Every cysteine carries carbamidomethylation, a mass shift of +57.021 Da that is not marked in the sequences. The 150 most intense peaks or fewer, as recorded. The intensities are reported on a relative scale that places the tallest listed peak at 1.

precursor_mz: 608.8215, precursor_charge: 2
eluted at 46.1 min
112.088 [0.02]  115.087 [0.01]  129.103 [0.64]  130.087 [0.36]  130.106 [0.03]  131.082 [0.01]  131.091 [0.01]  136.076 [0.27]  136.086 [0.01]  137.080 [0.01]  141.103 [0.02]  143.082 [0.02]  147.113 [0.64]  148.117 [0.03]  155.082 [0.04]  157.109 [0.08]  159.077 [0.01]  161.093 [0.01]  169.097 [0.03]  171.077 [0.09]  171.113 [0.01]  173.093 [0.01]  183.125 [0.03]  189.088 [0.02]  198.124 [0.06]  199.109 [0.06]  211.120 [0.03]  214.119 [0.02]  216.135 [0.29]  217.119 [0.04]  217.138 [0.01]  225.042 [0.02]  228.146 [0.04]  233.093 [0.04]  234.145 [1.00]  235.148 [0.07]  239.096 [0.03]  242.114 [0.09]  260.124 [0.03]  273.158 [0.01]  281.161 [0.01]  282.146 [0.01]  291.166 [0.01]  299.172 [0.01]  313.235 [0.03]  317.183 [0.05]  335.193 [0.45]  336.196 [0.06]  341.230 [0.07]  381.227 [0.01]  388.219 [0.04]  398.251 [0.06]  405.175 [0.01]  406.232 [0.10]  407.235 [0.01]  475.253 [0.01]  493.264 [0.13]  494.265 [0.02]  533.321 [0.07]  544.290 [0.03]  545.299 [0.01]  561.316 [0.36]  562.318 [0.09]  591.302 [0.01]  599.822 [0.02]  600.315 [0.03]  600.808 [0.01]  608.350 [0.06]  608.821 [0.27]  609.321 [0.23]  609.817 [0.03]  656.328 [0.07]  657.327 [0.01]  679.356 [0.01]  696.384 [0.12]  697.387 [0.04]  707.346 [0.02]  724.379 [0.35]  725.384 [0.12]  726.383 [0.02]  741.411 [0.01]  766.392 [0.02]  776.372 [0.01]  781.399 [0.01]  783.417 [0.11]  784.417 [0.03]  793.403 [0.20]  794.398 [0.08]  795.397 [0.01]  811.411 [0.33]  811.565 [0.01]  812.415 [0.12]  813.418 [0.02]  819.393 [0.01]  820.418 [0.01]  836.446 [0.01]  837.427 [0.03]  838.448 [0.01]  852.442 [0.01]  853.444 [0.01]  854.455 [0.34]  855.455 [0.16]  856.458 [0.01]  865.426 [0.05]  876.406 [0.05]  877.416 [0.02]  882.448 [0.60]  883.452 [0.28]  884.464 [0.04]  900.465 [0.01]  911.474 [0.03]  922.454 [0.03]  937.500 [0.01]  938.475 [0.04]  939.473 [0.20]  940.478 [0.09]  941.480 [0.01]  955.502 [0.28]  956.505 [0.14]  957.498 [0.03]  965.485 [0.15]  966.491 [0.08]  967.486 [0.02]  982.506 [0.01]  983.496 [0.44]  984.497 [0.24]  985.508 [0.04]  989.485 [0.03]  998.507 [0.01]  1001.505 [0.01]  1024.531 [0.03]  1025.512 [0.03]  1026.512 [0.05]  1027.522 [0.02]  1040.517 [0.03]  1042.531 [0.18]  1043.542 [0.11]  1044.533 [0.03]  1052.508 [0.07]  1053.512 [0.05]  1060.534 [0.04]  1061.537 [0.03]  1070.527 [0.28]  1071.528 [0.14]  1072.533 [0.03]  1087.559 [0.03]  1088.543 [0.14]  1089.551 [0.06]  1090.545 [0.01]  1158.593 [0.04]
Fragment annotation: 234.145 (y2); 129.103 (y1-H2O); 147.113 (y1); 882.448 (b8); 335.193 (y3); 983.496 (b9); 130.087 (y1-NH3); 561.316 (b5); 724.379 (b6); 854.455 (a8); 811.411 (b7); 216.135 (y2-H2O); 1070.527 (b10); 883.452 (b8 13C); 955.502 (a9); 136.076 (imm. Y); 608.821 (p(2+)); 984.497 (b9 13C); 609.321 (p(2+) 13C); 793.403 (b7-H2O); 1042.531 (y10-H2O); 855.455 (a8 13C); 965.485 (b9-H2O); 1071.528 (b10 13C); 956.505 (a9 13C); 493.264 (y5); 725.384 (b6 13C); 812.415 (b7 13C); 696.384 (a6); 1043.542 (y10-H2O 13C); 783.417 (a7); 406.232 (y4); 171.077 (int. TS-H2O); 562.318 (b5 13C); 242.114 (int. SAT-H2O); 966.491 (b9-H2O 13C); 533.321 (a5); 235.148 (y2 13C); 341.230 (b3); 656.328 (y6); 336.196 (y3 13C); 398.251 (b4); 876.406 (y8); 317.183 (y3-H2O); 865.426 (b8-NH3); 1060.534 (y10); 985.508 (b9 13C2); 217.119 (y2-NH3); 388.219 (y4-H2O); 155.082 (int. AT-H2O); 697.387 (a6 13C); 228.146 (b2); 884.464 (b8 13C2); 313.235 (a3); 211.120 (b2-NH3); 1072.533 (b10 13C2); 544.290 (b5-NH3); 148.117 (y1 13C); 609.817 (p(2+) 13C2); 784.417 (a7 13C); 130.106 (y1-H2O 13C); 1061.537 (y10 13C); 260.124 (int. SAT); 189.088 (int. TS); 707.346 (b6-NH3); 494.265 (y5 13C); 112.088 (imm. R-NH3); 877.416 (y8 13C); 967.486 (b9-H2O 13C2); 726.383 (b6 13C2); 813.418 (b7 13C2); 599.822 (p-H2O(2+)); 819.393 (y7); 173.093 (int. AT); 856.458 (a8 13C2); 217.138 (y2-H2O 13C); 171.113 (int. IG); 407.235 (y4 13C); 281.161 (b5(2+)); 131.082 (int. SA-CO); 161.093 (int. TS-CO); 657.327 (y6 13C); 131.091 (y1-NH3 13C); 475.253 (y5-H2O); 381.227 (b4-NH3); 137.080 (imm. Y 13C); 159.077 (int. SA)
Peptide: RAIGYYSATSK, probability 99%
Theoretical neutral mass: 1215.6248 Da; Backbone bonds with an ion: 10 of 10; Source protein: Constitutive coactivator of PPAR-gamma-like protein 1 (FAM120A, Q9NZB2); Position in protein: 323-333; Organism: Homo sapiens

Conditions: In terms of species, the sample is from Homo sapiens. Sample conditions: strain: HEK293T; material: cells; method: Q Exactive, data-dependent MS/MS. The protease used was trypsin. MS/MS fragmentation: HCD.